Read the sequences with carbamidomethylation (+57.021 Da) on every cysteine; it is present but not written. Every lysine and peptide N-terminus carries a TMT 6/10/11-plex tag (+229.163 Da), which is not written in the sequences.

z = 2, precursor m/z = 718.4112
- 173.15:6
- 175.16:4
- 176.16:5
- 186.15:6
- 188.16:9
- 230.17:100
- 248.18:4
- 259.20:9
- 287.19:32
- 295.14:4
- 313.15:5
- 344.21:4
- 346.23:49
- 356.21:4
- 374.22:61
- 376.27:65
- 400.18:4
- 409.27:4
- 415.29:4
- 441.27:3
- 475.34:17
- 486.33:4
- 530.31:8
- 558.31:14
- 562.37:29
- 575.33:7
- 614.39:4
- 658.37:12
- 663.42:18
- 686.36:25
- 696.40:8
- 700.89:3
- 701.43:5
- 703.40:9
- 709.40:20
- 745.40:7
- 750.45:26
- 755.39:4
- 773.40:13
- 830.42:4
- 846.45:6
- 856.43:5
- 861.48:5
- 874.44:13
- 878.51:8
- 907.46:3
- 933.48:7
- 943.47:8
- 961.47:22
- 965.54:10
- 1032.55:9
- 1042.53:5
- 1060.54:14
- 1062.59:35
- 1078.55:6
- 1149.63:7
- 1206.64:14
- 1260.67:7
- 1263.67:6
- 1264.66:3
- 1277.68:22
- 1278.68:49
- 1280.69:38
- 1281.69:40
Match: GSPSQSTSVK - 99%
PTMs: only the fixed ones
Molecular formula: C55[13C]8H108N14[15N]2O21
Precursor mass error: -0.4 ppm
Bond coverage: 9 of 9
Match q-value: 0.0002
Residues whose order the peaks leave open: none
Peak assignments: 230.17 [tag ion], 259.20 [a1], 287.19 [b1], 295.14 [PSQ-H2O internal], 313.15 [PSQ internal], 346.23 [a2], 356.21 [b2-H2O], 374.22 [b2], 376.27 [y1], 400.18 [SPSQ internal], 475.34 [y2], 530.31 [a4], 558.31 [b4], 562.37 [y3], 658.37 [a5], 663.42 [y4], 686.36 [b5], 709.40 [precursor-H2O(2+)], 745.40 [a6], 750.45 [y5], 755.39 [b6-H2O], 773.40 [b6], 846.45 [a7], 856.43 [b7-H2O], 861.48 [y6-NH3], 874.44 [b7], 878.51 [y6], 933.48 [a8], 943.47 [b8-H2O], 961.47 [b8], 965.54 [y7], 1032.55 [a9], 1042.53 [b9-H2O], 1060.54 [b9], 1062.59 [y8], 1149.63 [y9]

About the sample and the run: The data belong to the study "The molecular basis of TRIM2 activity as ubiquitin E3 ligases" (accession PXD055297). Species in the dataset: Homo sapiens and Mus musculus. Experimental condition: method: TMT isobaric labelling, high pH reversed-phase fractionation, nanoLC-MS/MS DDA; fraction: fraction 10. Enzyme used for proteolysis: trypsin. Which fragmentation method? HCD.